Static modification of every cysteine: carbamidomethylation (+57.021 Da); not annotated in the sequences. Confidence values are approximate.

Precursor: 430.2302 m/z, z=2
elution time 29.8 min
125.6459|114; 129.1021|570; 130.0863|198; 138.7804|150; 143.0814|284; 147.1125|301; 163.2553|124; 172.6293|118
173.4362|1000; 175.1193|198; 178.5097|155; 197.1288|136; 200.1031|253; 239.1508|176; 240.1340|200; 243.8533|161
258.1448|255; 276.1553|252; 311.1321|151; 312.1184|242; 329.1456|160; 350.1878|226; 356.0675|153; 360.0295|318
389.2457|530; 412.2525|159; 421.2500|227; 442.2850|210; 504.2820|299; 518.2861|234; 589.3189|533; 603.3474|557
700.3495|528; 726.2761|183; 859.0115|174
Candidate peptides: {"AAQAELEK": 0.99}
Chemical formula: C36H62N10O14
Calculated monoisotopic mass: 858.4447 Da
Mass error: +1.3 ppm
Explained intensity: 39%
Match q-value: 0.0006
Species: Mus musculus
Neutral mass: 858.446 Da
Order not fixed by the main ion series: E5-L6
Matched peaks:
125.6459|114 ?; 129.1021|570 y1-H2O; 130.0863|198 y1-NH3; 138.7804|150 ?; 143.0814|284 b2; 147.1125|301 y1; 163.2553|124 ?; 172.6293|118 ?
173.4362|1000 ?; 175.1193|198 ?; 178.5097|155 ?; 197.1288|136 ?; 200.1031|253 ?; 239.1508|176 ?; 240.1340|200 ?; 243.8533|161 ?
258.1448|255 y2-H2O; 276.1553|252 y2; 311.1321|151 int QAE-H2O; 312.1184|242 ?; 329.1456|160 int QAE; 350.1878|226 y6-H2O^2+; 356.0675|153 ?; 360.0295|318 ?
389.2457|530 ?; 412.2525|159 ?; 421.2500|227 ?; 442.2850|210 ?; 504.2820|299 ?; 518.2861|234 y4; 589.3189|533 y5; 603.3474|557 ?
700.3495|528 y6-NH3; 726.2761|183 ?; 859.0115|174 ?

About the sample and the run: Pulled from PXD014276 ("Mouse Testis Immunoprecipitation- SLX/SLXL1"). Source species: Mus musculus. Sample details: material: testis lysate; treatment: SLX/SLXL1 antibody immunoprecipitation. Digestion: trypsin. Fragment ions were generated by HCD.